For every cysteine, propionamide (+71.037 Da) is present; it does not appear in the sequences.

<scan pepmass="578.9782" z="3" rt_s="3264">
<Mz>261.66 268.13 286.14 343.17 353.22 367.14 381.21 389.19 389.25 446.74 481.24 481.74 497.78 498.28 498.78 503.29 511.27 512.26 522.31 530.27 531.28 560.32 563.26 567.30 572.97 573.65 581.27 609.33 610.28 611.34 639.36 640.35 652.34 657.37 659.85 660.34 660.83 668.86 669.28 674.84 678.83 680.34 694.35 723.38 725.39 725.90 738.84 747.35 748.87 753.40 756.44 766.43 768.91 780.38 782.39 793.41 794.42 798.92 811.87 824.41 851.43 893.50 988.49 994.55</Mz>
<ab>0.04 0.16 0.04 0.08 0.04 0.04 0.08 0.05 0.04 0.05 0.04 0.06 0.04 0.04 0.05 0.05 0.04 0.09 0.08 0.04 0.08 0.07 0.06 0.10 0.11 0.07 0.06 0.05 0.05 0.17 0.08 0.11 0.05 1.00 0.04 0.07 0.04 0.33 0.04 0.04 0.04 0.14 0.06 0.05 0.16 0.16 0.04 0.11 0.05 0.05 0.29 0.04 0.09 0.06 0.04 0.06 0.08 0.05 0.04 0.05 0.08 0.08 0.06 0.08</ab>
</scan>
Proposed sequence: (fo)-IGSLDNITHVPGGGNKK, probability 85%
PTMs: formylation on the N-terminus
Molecular formula: C74H123N23O25
Monoisotopic mass: 1733.9060 Da
Precursor error: +3.9 ppm
Bonds covered: 11 of 16
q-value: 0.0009
Species: Homo sapiens
Measured neutral mass: 1733.913 Da
Residues whose order the peaks leave open: I1-G2, N6-I7, N15-K17
Fragment assignments: b3-18 (268.13), b3 (286.14), int. LDN (343.17), b4-18 (381.21), y3 (389.25), b9-18(2+) (481.24), y10(2+) (497.78), y5 (503.29), int. PGGGNK (511.27), y6 (560.32), prec-18(3+) (572.97), b6-18 (610.28), y12(2+) (611.34), y7-17 (640.35), y7 (657.37), y13-18(2+) (659.85), y13-17(2+) (660.34), y13(2+) (668.86), y14(2+) (725.39), y14(2+) 13C (725.90), y8 (756.44), y15(2+) (768.91), b8-18 (824.41), y9 (893.50), y10 (994.55)

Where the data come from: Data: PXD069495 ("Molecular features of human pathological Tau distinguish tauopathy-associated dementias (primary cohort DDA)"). Species of origin: Homo sapiens. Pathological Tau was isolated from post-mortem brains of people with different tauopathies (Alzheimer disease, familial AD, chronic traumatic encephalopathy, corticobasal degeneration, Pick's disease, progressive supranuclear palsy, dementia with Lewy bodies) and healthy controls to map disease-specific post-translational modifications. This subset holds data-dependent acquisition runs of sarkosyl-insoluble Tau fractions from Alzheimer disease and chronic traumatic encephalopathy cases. The peptides result from digestion with trypsin. Tandem mass spectra were obtained on timsTOF Pro.